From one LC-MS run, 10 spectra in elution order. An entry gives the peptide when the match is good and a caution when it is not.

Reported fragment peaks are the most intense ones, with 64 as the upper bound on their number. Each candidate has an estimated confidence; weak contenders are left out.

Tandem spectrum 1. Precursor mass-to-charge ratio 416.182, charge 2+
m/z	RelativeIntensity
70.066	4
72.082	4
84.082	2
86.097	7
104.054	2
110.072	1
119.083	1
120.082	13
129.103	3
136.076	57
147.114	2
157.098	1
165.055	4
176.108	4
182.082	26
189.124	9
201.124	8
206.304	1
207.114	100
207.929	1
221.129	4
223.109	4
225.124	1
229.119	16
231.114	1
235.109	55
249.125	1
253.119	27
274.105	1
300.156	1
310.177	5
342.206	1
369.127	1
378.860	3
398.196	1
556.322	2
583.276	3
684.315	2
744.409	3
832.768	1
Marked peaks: none made
Assignment: no peptide assigned

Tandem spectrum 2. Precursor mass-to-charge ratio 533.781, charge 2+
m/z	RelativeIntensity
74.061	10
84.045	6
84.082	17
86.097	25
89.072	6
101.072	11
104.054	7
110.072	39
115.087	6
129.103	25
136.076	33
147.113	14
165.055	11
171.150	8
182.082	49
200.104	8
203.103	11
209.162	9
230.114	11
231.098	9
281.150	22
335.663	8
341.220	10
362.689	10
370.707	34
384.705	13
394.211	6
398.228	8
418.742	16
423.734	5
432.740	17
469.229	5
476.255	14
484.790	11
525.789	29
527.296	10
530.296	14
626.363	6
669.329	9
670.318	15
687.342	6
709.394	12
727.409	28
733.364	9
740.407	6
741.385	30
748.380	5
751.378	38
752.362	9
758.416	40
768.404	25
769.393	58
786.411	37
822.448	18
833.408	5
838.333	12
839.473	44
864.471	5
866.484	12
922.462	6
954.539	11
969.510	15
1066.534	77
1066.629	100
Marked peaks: 74.06 -> T immonium; 84.05 -> Q-17 immonium; 84.08 -> K-17 immonium; 101.07 -> a1; 136.08 -> Y immonium; 182.08 -> y1; 281.15 -> y2; 335.66 -> b6-17(2+); 384.71 -> b7-18(2+); 669.33 -> b6-18; 670.32 -> b6-17; 687.34 -> b6; 758.42 -> a7; 768.40 -> b7-18; 769.39 -> b7-17; 786.41 -> b7
Assignment: QQKSTNVVY - 80%

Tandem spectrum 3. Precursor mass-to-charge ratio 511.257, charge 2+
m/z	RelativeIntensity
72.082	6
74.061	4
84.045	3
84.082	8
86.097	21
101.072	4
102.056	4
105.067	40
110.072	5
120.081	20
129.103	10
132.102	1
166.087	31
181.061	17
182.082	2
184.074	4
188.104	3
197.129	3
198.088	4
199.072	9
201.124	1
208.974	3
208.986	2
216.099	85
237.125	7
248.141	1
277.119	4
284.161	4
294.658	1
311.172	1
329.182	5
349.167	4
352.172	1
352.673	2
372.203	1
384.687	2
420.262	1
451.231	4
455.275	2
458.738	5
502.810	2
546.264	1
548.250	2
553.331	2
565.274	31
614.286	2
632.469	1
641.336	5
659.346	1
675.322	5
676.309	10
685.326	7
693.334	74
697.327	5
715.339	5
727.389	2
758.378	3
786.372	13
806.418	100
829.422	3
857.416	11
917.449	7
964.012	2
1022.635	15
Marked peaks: 84.05 -> E-18 immonium; 86.10 -> L/I immonium; 101.07 -> Q immonium; 102.06 -> E immonium; 120.08 -> F immonium; 166.09 -> y1; 188.10 -> a2; 198.09 -> b2-18; 199.07 -> b2-17; 216.10 -> b2; 277.12 -> y2-18; 311.17 -> b3-18; 329.18 -> b3; 451.23 -> y3; 458.74 -> y7-18(2+); 548.25 -> y4-17; 565.27 -> y4; 675.32 -> y5-18; 676.31 -> y5-17; 693.33 -> y5; 727.39 -> b6; 806.42 -> y6; 917.45 -> y7-17
Assignment: SQIQNREF - 98%
Taxon: Homo sapiens

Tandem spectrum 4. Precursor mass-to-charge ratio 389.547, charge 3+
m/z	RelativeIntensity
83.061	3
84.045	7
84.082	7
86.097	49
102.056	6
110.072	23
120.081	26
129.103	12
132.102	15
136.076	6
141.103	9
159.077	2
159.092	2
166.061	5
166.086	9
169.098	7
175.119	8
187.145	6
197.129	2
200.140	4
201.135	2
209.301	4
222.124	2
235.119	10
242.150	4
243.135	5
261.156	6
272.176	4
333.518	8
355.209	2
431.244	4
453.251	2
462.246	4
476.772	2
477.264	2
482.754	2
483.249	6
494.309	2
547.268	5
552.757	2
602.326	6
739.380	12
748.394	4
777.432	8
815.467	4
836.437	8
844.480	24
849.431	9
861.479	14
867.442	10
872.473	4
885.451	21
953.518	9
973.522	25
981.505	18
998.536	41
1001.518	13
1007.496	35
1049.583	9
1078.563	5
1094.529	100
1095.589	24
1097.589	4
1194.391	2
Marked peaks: none made
Assignment: no reliable match

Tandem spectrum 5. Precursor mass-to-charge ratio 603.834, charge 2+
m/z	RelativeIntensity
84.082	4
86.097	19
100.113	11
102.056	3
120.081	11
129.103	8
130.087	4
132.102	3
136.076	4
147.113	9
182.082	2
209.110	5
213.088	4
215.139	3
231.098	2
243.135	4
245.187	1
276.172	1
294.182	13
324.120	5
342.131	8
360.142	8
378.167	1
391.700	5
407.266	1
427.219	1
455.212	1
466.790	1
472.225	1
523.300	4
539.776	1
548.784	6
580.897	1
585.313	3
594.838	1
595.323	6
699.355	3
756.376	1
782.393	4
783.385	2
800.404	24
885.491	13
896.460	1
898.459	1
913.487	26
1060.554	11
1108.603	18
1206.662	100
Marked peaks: 84.08 -> K-17 immonium; 86.10 -> L/I immonium; 120.08 -> F immonium; 129.10 -> y1-18; 130.09 -> y1-17; 147.11 -> y1; 276.17 -> y2-18; 294.18 -> y2; 391.70 -> b7-18(2+); 407.27 -> y3; 472.23 -> b4; 585.31 -> b5; 595.32 -> prec-17(2+); 699.36 -> b6; 782.39 -> b7-18; 783.39 -> b7-17; 800.40 -> b7; 885.49 -> a8; 896.46 -> b8-17; 913.49 -> b8; 1060.55 -> b9; 1206.66 -> prec
Assignment: RSNNINTLFK - 98%
Taxon: Homo sapiens

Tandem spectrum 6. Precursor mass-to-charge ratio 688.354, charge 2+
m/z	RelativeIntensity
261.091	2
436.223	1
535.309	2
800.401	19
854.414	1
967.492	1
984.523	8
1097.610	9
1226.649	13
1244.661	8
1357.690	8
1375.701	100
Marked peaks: 261.09 -> y2-18; 436.22 -> b8(2+); 800.40 -> b7; 854.41 -> b8-17; 967.49 -> b9-17; 984.52 -> b9; 1097.61 -> b10; 1226.65 -> b11; 1375.70 -> prec
Assignment: RPRSSTDALIEM - 90%
Taxon: Homo sapiens

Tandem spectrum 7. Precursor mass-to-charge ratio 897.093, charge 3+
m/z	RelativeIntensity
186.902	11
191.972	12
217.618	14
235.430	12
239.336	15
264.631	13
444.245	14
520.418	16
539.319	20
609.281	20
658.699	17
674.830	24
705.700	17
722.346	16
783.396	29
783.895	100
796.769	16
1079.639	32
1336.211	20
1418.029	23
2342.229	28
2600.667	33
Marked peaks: none made
Assignment: none found

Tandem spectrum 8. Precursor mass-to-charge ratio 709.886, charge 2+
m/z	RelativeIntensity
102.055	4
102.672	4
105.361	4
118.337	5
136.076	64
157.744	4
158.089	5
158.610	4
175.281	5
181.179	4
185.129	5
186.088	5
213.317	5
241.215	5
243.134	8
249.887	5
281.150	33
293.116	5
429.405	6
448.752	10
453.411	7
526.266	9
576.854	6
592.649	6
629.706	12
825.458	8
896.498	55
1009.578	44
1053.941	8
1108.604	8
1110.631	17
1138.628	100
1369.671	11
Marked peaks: 102.06 -> E immonium; 136.08 -> Y immonium; 185.13 -> internal AL; 186.09 -> internal GQ; 243.13 -> internal LE; 281.15 -> y2; 293.12 -> internal EY; 448.75 -> b8(2+); 825.46 -> b7; 896.50 -> b8; 1009.58 -> b9; 1110.63 -> a10; 1138.63 -> b10
Assignment: RLLQEGQALEYV - 90%
Taxon: Homo sapiens

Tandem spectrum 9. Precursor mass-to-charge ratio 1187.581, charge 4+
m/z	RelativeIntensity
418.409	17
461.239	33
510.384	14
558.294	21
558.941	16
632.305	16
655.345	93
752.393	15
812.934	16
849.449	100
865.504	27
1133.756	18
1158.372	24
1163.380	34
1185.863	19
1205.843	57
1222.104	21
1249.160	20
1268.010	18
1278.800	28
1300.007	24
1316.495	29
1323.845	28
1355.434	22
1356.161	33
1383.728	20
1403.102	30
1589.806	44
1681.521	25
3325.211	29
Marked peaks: none made
Assignment: no reliable match

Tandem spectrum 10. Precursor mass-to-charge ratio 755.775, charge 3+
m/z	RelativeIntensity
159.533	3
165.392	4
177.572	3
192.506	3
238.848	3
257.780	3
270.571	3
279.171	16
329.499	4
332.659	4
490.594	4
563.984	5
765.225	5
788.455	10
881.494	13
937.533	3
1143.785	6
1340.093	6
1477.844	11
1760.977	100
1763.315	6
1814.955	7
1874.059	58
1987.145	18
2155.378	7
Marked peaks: 279.17 -> y2; 788.46 -> b14(2+); 937.53 -> b17(2+); 1760.98 -> b16; 1874.06 -> b17; 1987.15 -> b18
Assignment: RIPLGKFAEVEHVVNAILFL - 60%

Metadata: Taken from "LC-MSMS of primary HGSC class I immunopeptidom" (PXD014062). The biological source of the sample is Homo sapiens. Recorded for this sample: material: ovarian tumor tissue; clinical group: high-grade serous ovarian carcinoma; extract: MHC class I immunoprecipitated peptides (W6/32). Enzyme field: none; sample not digested. Mass spectrometer: Q Exactive HF.